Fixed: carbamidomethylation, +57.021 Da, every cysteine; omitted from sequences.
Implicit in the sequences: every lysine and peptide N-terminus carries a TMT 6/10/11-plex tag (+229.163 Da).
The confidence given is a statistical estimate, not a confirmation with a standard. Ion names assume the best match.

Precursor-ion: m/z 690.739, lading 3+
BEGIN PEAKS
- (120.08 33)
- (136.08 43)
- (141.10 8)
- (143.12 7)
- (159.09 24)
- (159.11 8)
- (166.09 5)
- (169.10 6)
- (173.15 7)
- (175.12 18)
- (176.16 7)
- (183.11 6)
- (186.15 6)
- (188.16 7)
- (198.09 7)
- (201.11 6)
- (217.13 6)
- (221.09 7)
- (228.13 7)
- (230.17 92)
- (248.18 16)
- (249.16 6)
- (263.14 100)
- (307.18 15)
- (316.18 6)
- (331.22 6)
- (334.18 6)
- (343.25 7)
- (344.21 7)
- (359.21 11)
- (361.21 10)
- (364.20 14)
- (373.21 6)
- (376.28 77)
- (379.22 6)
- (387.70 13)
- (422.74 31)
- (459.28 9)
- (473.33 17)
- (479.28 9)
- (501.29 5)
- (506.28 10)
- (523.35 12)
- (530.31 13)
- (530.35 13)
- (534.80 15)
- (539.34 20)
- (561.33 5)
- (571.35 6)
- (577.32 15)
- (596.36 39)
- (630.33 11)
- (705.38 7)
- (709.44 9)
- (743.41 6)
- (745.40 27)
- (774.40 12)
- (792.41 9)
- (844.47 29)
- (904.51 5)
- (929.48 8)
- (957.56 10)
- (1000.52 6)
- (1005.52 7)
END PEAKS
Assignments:
376.28  y1 +K
539.34  y2 +Y
596.36  y3 +G
709.44  y4 +L
331.22  b1 +T
459.28  b3 +GA
530.31  b4 +A
745.40  b6 +TN
844.47  b7 +V
957.56  b8 +I
334.18  IYG internal
136.08  imm. Y
230.17  cleaved tag
Interpretation: TGAATNVIYGLALGYK
Confidence in the match: 0.99
Chemical formula: C90[13C]8H158N20[15N]2O26
Theoretical neutral mass: 2069.1927 Da
Backbone bonds with an ion: 10 of 15
Organism: Emiliania huxleyi
Observed mass: 2069.195 Da

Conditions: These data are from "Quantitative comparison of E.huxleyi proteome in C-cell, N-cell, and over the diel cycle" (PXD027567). The sample was taken from Emiliania huxleyi. Cleavage enzyme: trypsin. Peptides were fragmented with HCD and the spectra were recorded on Q Exactive HF.